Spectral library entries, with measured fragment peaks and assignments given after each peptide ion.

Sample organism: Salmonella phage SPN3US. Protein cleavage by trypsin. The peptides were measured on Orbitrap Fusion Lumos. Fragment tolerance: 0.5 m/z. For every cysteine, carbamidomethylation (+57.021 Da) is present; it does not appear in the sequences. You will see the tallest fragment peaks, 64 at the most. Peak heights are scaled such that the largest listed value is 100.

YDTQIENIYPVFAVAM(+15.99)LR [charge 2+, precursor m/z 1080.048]
136.00/33
175.14/16 = y1
197.10/16
230.09/63
244.11/13
251.06/12 = a2
279.14/56 = b2
280.14/13
288.21/13 = y2
327.14/16
343.07/17
344.13/13
345.18/29
357.16/20
358.13/12
361.15/16
362.11/22 = b3-H2O
363.12/11
371.19/11
379.13/24
380.06/26 = b3
397.12/18
415.32/18
442.22/19
458.15/17
468.17/12
472.11/15
475.27/12
490.26/32 = b4-H2O
491.26/13
506.21/19 = y4
508.20/36 = b4
509.16/12 = b4 isotope
541.36/12
570.33/13
576.26/11
585.49/12
588.26/12 = y5-NH3
603.23/12 = b5-H2O
612.34/12
621.04/17 = b5
622.20/16
676.40/13 = y6
699.56/13
847.21/16 = b7-NH3
864.22/11 = b7
955.49/100
956.44/69
957.47/23
977.42/11 = b8
1019.45/62 = y9
1020.41/45 = y9 isotope
1021.45/17
1118.52/82
1119.45/90
1120.51/22
1182.48/39 = y10
1183.49/31 = y10 isotope
1231.61/15
1232.64/12
1345.70/13
1346.74/16
1474.64/14
1475.76/16
Probability: 99%

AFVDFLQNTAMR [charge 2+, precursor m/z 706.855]
120.09/60 = F immonium
129.13/4
169.18/6
175.15/21 = y1
187.05/6
191.08/92 = a2
197.00/3
211.17/3
215.18/10
219.08/100 = b2
233.09/5
235.17/4
247.04/6
248.18/3
261.25/9
263.12/8
287.14/5
289.14/5 = y2-NH3
298.14/4
306.14/6 = y2
318.28/8 = b3
321.03/8
334.14/8
342.06/4
356.17/3
360.27/3
362.14/23
376.21/4
377.17/11 = y3
383.59/4
420.23/4
433.17/11 = b4
461.20/3 = y4-NH3
464.26/4
478.19/12 = y4
479.15/6
481.27/5
504.19/4
530.05/4
546.20/4
552.24/6 = a5
557.39/4
575.27/5 = y5-NH3
580.32/3 = b5
592.27/25 = y5
671.29/3 = y11++
702.38/5 = y6-H2O
703.30/13 = y6-NH3
720.25/58 = y6
721.28/3 = y6 isotope
745.40/4
816.45/6 = y7-NH3
833.30/50 = y7
833.95/6
834.56/5
915.36/3
963.39/9 = y8-NH3
980.40/47 = y8
981.62/5
1077.52/3 = y9-H2O
1078.67/6
1095.44/67 = y9
1096.40/10 = y9 isotope
1194.56/16 = y10
Probability: 99%